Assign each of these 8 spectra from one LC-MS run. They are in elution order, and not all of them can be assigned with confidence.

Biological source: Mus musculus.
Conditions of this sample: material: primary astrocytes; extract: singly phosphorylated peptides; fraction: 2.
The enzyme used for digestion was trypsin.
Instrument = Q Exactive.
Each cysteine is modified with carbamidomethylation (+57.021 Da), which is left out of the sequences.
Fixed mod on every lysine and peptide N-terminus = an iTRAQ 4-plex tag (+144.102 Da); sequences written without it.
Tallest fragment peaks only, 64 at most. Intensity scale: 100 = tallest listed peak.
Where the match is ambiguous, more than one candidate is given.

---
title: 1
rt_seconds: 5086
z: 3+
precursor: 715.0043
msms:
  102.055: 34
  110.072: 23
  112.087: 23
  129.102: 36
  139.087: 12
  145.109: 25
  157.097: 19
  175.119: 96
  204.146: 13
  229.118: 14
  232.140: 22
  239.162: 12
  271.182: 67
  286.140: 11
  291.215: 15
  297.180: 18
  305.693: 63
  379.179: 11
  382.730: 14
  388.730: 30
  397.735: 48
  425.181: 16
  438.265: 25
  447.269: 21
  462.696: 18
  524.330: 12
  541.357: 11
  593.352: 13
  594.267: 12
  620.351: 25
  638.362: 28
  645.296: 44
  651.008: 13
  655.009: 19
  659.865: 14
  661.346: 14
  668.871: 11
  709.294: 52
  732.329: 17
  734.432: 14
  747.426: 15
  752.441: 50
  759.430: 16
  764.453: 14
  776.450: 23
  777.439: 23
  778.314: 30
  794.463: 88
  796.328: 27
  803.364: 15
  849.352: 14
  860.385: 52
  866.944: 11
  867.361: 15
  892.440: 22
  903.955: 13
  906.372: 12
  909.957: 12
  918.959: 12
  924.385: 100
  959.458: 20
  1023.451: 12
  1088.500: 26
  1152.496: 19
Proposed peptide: SM(ox)GTGDSAGVEVPSS(ph)PLRR, probability 95%; or SM(ox)GTGDSAGVEVPS(ph)SPLRR, probability 5%
Peak identities (top candidate): 102.055 Imm-E | 112.087 Imm-R-NH3 | 129.102 internal GV-CO | 145.109 tag ion | 157.097 internal GV | 175.119 y1 | 204.146 a1 | 229.118 internal VE | 232.140 b1 | 271.182 y4++ | 286.140 internal GVE | 305.693 y5-H3PO4++ | 379.179 b2 | 397.735 y7-H3PO4++ | 447.269 y8-H3PO4++ | 524.330 y4-NH3 | 541.357 y4 | 594.267 b5 | 645.296 b6-CH4SO | 668.871 y13-H3PO4++ | 709.294 b6 | 732.329 b7-CH4SO | 778.314 b7-H2O | 794.463 y7-H3PO4 | 796.328 b7 | 803.364 b8-CH4SO | 849.352 b8-H2O | 860.385 b9-CH4SO | 867.361 b8 | 892.440 y7 | 906.372 b9-H2O | 924.385 b9 | 959.458 b10-CH4SO | 1023.451 b10 | 1088.500 b11-CH4SO | 1152.496 b11

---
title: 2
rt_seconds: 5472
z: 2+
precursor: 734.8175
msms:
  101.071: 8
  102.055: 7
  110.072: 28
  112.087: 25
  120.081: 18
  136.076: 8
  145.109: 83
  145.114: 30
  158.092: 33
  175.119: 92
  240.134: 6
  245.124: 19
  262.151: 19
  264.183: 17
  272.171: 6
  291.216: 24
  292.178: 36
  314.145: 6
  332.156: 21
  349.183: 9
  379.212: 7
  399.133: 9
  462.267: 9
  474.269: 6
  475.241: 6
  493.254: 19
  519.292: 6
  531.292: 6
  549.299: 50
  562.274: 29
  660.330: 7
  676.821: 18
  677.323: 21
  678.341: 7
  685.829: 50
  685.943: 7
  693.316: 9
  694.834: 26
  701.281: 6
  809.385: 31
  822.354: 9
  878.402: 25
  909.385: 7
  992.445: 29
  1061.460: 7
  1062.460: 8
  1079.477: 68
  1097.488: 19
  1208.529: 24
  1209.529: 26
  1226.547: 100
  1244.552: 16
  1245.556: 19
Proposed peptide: FSNS(ph)MESLSSR, probability 99%
Peak identities: 102.055 Imm-E | 112.087 Imm-R-NH3 | 120.081 Imm-F | 145.109 tag ion | 158.092 y1-NH3 | 175.119 y1 | 245.124 y2-NH3 | 262.151 y2 | 264.183 a1 | 292.178 b1 | 332.156 y3-NH3 | 349.183 y3 | 379.212 b2 | 462.267 y4 | 475.241 b3-H2O | 493.254 b3 | 531.292 y5-H2O | 549.299 y5 | 562.274 b4-H3PO4 | 660.330 y6-H2O | 678.341 y6 | 685.829 precursor-H3PO4++ | 693.316 b5-H3PO4 | 809.385 y7 | 822.354 b6-H3PO4 | 878.402 y8-H3PO4 | 909.385 b7-H3PO4 | 992.445 y9-H3PO4 | 1079.477 y10-H3PO4

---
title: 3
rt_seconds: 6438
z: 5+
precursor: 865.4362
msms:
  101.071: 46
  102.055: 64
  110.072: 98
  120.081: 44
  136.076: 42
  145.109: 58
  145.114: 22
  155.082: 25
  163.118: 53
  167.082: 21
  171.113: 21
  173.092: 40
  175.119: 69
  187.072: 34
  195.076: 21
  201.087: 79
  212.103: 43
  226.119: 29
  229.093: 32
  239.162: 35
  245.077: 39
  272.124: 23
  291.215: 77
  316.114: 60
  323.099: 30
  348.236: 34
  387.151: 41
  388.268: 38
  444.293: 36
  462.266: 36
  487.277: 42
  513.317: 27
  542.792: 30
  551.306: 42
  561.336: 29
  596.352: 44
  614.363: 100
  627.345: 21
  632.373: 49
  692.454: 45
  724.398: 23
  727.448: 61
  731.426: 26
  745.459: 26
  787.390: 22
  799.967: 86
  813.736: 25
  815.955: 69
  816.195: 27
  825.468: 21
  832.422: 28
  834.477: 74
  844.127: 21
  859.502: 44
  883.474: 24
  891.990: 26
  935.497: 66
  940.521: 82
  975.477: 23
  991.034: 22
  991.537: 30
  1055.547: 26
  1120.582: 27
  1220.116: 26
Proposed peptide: VLSSTINNQVAEADEAAEEETPDS(ph)PGVEKHDKEK, probability 90%
Peak identities: 101.071 Imm-Q | 102.055 Imm-E | 110.072 Imm-H | 145.109 tag ion | 272.124 internal AEA | 291.215 y1 | 316.114 internal EAD | 387.151 internal AEAD | 444.293 b3 | 513.317 b4-H2O | 614.363 b5-H2O | 632.373 b5 | 692.454 y3 | 727.448 b6-H2O | 745.459 b6 | 799.967 y10++ | 834.477 y11-H3PO4++ | 859.502 b7 | 891.990 y12-H3PO4++ | 940.521 y13-H3PO4++ | 991.034 y14-H3PO4++ | 991.537 y14-H3PO4++ isotope | 1220.116 y18-H3PO4++

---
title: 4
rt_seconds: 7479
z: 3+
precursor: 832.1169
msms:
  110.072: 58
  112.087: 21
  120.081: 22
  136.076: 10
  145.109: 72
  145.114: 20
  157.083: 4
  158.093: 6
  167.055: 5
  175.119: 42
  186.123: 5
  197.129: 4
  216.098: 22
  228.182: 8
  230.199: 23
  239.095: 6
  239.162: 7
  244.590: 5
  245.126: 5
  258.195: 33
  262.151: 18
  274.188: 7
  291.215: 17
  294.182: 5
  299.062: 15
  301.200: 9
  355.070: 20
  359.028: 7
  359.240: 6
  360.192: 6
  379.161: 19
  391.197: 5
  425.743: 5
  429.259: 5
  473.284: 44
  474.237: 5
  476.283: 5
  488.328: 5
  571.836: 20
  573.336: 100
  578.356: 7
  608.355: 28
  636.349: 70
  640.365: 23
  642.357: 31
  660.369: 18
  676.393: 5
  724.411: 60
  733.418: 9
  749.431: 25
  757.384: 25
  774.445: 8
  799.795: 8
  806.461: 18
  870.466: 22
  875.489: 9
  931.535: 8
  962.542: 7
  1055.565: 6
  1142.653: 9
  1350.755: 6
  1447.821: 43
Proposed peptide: ITNYLTVPAHKLDS(ph)PTLSR, probability 99%
Peak identities: 110.072 Imm-H | 112.087 Imm-R-NH3 | 136.076 Imm-Y | 145.109 tag ion | 158.093 y1-NH3 | 175.119 y1 | 197.129 internal VP | 216.098 internal TN | 230.199 a1 | 245.126 y2-NH3 | 258.195 b1 | 262.151 y2 | 359.240 b2 | 379.161 internal TNY | 391.197 internal NYL | 473.284 b3 | 476.283 y4 | 571.836 y9-H3PO4++ | 573.336 y5 | 578.356 internal PAHK | 608.355 a4 | 636.349 b4 | 640.365 y10-H3PO4++ | 642.357 y6-H3PO4 | 724.411 y12-H3PO4++ | 749.431 b5 | 757.384 y7-H3PO4 | 806.461 internal PAHKLD | 870.466 y8-H3PO4 | 931.535 b7-H2O | 962.542 y16-H3PO4++ | 1350.755 y11-H3PO4 | 1447.821 y12-H3PO4

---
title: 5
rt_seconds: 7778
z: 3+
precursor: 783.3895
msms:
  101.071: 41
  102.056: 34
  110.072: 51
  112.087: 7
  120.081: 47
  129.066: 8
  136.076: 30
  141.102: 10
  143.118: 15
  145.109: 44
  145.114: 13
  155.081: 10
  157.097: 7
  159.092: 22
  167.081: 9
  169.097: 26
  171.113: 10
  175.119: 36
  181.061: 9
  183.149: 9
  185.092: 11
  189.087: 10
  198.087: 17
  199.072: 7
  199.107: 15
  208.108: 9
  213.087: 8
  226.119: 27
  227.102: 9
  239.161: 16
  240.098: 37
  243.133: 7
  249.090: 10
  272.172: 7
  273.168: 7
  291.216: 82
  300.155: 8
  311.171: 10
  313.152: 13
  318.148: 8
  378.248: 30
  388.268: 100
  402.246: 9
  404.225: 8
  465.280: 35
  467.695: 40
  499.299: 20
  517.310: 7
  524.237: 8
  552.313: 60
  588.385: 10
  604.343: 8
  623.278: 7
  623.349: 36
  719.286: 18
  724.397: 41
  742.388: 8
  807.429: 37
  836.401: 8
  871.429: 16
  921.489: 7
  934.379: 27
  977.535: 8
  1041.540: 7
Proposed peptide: SPPS(ph)GSQSLLEGIM(ox)TASSSK, probability 55%; or S(ph)PPSGSQSLLEGIM(ox)TASSSK, probability 25%; or SPPSGS(ph)QSLLEGIM(ox)TASSSK, probability 10%
Peak identities (top candidate): 101.071 Imm-Q | 102.056 Imm-E | 145.109 tag ion | 291.216 y1 | 300.155 internal LEG | 318.148 internal GIM(ox) | 378.248 y2 | 465.280 y3 | 552.313 y4 | 623.349 y5 | 719.286 b6-H2O | 724.397 y6 | 871.429 y7 | 934.379 b8-H2O | 977.535 y9-CH4SO | 1041.540 y9

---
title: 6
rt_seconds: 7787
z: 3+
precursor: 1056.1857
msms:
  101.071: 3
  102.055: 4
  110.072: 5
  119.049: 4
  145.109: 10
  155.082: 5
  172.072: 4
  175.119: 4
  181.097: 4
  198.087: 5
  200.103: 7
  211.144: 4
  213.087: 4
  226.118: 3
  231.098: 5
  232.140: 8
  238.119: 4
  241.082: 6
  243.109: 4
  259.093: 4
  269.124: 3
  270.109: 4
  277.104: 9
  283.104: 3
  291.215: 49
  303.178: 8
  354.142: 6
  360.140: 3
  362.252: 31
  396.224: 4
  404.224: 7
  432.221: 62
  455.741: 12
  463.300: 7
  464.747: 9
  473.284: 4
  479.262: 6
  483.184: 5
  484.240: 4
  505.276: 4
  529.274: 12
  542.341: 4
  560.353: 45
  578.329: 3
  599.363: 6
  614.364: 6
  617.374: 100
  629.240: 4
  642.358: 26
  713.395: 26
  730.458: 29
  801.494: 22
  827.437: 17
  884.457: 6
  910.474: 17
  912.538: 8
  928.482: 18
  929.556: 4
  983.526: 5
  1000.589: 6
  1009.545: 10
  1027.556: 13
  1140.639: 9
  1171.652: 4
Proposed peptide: SAEPLANTVLAS(ph)ETEEEGNAQALGPTAK, probability 70%; or SAEPLANTVLASET(ph)EEEGNAQALGPTAK, probability 30%
Peak identities (top candidate): 101.071 Imm-Q | 102.055 Imm-E | 145.109 tag ion | 155.082 internal GP | 172.072 internal GN | 200.103 internal AQ | 211.144 internal PL | 213.087 internal ET-H2O | 231.098 internal ET | 232.140 b1 | 241.082 internal EE-H2O | 243.109 internal GNA | 259.093 internal EE | 291.215 y1 | 303.178 b2 | 360.140 internal ETE | 362.252 y2 | 396.224 internal PLAN | 404.224 a3 | 432.221 b3 | 463.300 y3 | 529.274 b4 | 542.341 y4-H2O | 560.353 y4 | 599.363 y5-H2O | 614.364 a5 | 617.374 y5 | 642.358 b5 | 713.395 b6 | 730.458 y6 | 801.494 y7 | 827.437 b7 | 910.474 b8-H2O | 928.482 b8 | 929.556 y8 | 1000.589 y9 | 1009.545 b9-H2O | 1027.556 b9 | 1140.639 b10 | 1171.652 y11

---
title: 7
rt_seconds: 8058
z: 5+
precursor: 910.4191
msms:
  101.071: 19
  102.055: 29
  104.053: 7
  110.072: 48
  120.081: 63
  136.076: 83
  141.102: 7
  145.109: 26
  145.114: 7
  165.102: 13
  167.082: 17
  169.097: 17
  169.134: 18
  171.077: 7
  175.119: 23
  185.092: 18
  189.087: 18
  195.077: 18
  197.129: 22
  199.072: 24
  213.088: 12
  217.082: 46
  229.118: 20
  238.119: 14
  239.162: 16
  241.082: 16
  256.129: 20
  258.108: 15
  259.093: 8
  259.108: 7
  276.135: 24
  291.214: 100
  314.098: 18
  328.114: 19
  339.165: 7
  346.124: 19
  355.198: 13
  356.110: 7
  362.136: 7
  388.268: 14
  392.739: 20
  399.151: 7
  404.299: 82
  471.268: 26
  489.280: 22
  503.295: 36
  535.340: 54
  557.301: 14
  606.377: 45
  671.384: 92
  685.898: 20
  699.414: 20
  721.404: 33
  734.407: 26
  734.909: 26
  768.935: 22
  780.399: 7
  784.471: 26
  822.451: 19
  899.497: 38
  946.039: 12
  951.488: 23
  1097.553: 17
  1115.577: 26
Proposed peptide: LSTGPALDSEY(ph)SEEFQEDDTQSEKEQDAVETDAMIK, probability 30%; or LSTGPALDSEYS(ph)EEFQEDDTQSEKEQDAVETDAMIK, probability 25%; or LSTGPALDSEYSEEFQEDDTQS(ph)EKEQDAVETDAMIK, probability 20%; or LSTGPALDSEYSEEFQEDDT(ph)QSEKEQDAVETDAMIK, probability 10%
Peak identities (top candidate): 101.071 Imm-Q | 102.055 Imm-E | 104.053 Imm-M | 120.081 Imm-F | 136.076 Imm-Y | 141.102 internal PA-CO | 145.109 tag ion | 169.097 internal PA | 171.077 internal ST-H2O | 189.087 internal ST | 199.072 internal SE-H2O | 217.082 internal SE | 229.118 internal LD | 238.119 internal TGP-H2O | 241.082 internal EE-H2O | 256.129 internal TGP | 258.108 internal QE | 259.093 internal EE | 276.135 internal FQ | 291.214 y1 | 328.114 internal SEE-H2O | 346.124 internal SEE | 404.299 y2 | 471.268 internal SEK-H2O | 489.280 internal SEK | 503.295 b4 | 535.340 y3 | 606.377 y4 | 671.384 b6 | 721.404 y5 | 784.471 b7 | 822.451 y6 | 899.497 b8 | 951.488 y7 | 1097.553 b10-H2O | 1115.577 b10

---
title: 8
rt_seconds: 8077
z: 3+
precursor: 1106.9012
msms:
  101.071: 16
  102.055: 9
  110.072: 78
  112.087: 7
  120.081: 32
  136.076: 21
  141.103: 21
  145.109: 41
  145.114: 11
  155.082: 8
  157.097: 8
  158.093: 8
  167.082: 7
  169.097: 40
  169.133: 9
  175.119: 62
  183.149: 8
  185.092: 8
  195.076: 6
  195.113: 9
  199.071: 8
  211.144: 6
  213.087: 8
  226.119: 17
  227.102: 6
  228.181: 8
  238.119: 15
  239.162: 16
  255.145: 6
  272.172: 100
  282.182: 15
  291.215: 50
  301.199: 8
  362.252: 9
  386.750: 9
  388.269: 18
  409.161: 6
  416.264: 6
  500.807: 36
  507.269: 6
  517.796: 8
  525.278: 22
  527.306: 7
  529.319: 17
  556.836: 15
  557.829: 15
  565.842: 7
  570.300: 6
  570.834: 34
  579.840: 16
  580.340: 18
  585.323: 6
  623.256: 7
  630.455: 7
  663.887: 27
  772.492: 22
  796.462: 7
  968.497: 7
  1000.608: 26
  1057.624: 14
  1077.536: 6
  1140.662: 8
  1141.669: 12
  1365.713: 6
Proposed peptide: AKGLNLDGTPALSTLGGFS(ph)PASKPSS(ph)PR, probability 30%; or AKGLNLDGTPALS(ph)TLGGFSPASKPSS(ph)PR, probability 15%; or AKGLNLDGTPALSTLGGFSPAS(ph)KPSS(ph)PR, probability 15%; or AKGLNLDGTPALST(ph)LGGFSPASKPSS(ph)PR, probability 15%
Peak identities (top candidate): 112.087 Imm-R-NH3 | 120.081 Imm-F | 141.103 internal PA-CO | 145.109 tag ion | 157.097 internal PS-CO | 158.093 y1-NH3 | 167.082 internal PS-H2O | 169.097 internal PA | 175.119 y1 | 185.092 internal PS | 255.145 y2-NH3 | 272.172 y2 | 282.182 internal PAL | 386.750 b5++ | 500.807 b7++ | 525.278 y5-H3PO4 | 529.319 b8++ | 570.834 b9-H2O++ | 579.840 b9++ | 580.340 b9++ isotope | 623.256 y5 | 663.887 b11++ | 772.492 b5 | 1000.608 b7 | 1057.624 b8 | 1140.662 b9-H2O